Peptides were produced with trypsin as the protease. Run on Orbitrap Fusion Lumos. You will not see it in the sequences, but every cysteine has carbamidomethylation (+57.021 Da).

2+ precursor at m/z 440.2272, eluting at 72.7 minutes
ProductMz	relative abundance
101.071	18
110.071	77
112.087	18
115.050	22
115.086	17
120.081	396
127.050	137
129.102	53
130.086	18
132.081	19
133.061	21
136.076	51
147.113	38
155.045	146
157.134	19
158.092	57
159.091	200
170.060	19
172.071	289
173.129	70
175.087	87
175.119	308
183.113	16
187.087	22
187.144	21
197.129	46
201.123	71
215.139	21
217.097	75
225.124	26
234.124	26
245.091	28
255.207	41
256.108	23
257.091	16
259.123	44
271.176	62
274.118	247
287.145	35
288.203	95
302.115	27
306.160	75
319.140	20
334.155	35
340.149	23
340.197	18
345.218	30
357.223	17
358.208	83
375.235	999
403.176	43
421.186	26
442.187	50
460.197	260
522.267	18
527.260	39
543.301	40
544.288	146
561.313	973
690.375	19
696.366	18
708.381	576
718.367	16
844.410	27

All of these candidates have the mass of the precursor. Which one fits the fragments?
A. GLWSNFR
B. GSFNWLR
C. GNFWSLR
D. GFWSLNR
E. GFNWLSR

Answer: C (GNFWSLR). Matched b and y ions: 1 for A, 2 for B, 7 for C, 1 for D and 4 for E.

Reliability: firm
Assigned peaks:
375.235	y3
561.313	y4
708.381	y5
120.081	imm F
175.119	y1
172.071	b2
274.118	WS internal
159.091	imm W
544.288	y4-NH3
155.045	b2-NH3
288.203	y2
358.208	y3-NH3
306.160	FW-CO internal
201.123	SL internal
173.129	SL-CO internal
271.176	y2-NH3
158.092	y1-NH3
403.176	FWS-H2O internal
543.301	y4-H2O
334.155	FW internal
302.115	b3-NH3
421.186	FWS internal
256.108	WS-H2O internal
319.140	b3
690.375	y5-H2O
112.087	imm R-NH3
357.223	y3-H2O
183.113	SL-H2O internal